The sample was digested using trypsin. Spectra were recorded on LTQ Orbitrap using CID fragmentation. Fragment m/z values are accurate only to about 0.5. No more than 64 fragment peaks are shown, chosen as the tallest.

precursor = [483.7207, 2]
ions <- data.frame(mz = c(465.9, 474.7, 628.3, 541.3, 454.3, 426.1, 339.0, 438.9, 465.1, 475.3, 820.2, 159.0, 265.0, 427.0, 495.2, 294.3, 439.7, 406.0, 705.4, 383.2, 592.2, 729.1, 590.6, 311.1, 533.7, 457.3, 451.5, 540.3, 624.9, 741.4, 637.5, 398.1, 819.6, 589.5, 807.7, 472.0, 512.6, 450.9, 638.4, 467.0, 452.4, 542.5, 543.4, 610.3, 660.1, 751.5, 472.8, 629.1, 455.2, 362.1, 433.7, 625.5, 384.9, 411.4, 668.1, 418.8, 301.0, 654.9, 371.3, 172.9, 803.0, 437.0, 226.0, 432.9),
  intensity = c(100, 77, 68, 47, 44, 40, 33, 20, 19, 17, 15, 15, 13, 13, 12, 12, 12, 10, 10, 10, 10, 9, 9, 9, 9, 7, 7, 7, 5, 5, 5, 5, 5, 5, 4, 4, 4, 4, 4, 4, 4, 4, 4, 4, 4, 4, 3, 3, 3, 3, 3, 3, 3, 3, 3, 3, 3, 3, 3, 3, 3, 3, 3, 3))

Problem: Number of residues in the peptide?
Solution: The peptide has 8 residues.

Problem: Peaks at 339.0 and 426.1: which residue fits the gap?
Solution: The residue matching the gap of 87.1 is serine (S), residue mass 87.0.

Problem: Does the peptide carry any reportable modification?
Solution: Yes. What should be reported: cyclisation to pyroglutamate on the N-terminus and carbamidomethylation on C6.

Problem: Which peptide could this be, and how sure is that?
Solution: [-17.0265]-QNLSSC[+57.0215]FK (99%)

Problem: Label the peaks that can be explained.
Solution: 226.0 -> b2 | 294.3 -> y2 | 311.1 -> a3 | 339.0 -> b3 | 426.1 -> b4 | 427.0 -> b4 iso1 | 454.3 -> y3 | 455.2 -> y3 iso1 | 474.7 -> p-18^2 | 495.2 -> b5-18 | 541.3 -> y4 | 610.3 -> y5-18 | 628.3 -> y5 | 629.1 -> y5 iso1 | 741.4 -> y6 | 820.2 -> b7